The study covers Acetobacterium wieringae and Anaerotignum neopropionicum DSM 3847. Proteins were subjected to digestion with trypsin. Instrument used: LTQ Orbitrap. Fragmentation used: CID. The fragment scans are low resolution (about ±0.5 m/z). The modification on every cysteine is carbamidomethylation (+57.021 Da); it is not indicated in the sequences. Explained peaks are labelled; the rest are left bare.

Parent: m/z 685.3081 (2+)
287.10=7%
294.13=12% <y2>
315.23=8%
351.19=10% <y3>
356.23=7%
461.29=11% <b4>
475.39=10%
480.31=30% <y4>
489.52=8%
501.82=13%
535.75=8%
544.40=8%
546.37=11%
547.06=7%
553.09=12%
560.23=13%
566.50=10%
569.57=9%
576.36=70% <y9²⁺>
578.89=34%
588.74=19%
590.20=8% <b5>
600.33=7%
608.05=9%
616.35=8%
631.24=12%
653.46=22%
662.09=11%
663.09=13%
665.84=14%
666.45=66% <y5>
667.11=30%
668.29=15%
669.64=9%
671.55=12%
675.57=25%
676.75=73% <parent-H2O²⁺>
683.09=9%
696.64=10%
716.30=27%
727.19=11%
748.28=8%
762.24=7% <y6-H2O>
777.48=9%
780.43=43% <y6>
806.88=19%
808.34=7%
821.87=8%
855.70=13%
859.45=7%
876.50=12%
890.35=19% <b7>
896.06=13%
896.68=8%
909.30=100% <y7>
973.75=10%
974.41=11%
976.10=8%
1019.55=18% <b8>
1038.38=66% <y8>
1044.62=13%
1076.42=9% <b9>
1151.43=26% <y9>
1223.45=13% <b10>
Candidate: FALEENWEGM[Oxidation]K [near certain, 99%]
Calculated mass: 1368.6020 Da | Precursor error: -0.3 ppm | Intensity explained: 50% | Order not fixed by the main ion series: F1-A2